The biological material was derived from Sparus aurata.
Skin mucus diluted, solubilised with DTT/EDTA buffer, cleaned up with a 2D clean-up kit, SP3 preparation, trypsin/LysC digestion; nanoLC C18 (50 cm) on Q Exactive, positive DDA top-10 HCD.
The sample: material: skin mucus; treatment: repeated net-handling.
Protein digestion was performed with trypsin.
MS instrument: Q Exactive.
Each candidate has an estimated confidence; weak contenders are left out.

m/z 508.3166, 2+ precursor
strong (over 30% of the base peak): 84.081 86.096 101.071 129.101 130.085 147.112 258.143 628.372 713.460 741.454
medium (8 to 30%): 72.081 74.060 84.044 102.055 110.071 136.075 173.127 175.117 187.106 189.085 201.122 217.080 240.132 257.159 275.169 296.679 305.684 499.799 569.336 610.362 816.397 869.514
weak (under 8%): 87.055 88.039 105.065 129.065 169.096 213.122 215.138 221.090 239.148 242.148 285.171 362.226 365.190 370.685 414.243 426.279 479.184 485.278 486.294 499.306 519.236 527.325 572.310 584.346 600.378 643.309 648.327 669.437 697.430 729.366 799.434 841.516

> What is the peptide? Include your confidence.
RAVVTTIQK - confident

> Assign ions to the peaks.
86.096 [imm(L/I)], 129.101 [y1-H2O], 258.143 [y2-NH3], 147.112 [y1], 101.071 [imm(Q)], 741.454 [b7], 628.372 [b6], 713.460 [a7], 84.081 [imm(K-NH3)], 130.085 [y1-NH3], 84.044 [imm(Q-NH3)], 257.159 [y2-H2O], 499.799 [prec-NH3^2], 173.127 [internal VT-CO], 275.169 [y2], 869.514 [b8], 72.081 [imm(V)], 74.060 [imm(T)], 610.362 [b6-H2O], 305.684 [b6-H2O^2], 201.122 [internal VT], 242.148 [internal IQ], 527.325 [b5], 600.378 [a6], 841.516 [a8], 426.279 [b4], 362.226 [b7-H2O^2], 215.138 [internal TI], 499.306 [prec-H2O^2]
Likely co-fragmented peptide: SEGGLSAAPAR, 2+, precursor 508.26. Ions: 175.117 [y1], 217.080 [b2], 414.243 [y4], 485.278 [y5], 572.310 [y6], 799.434 [y9]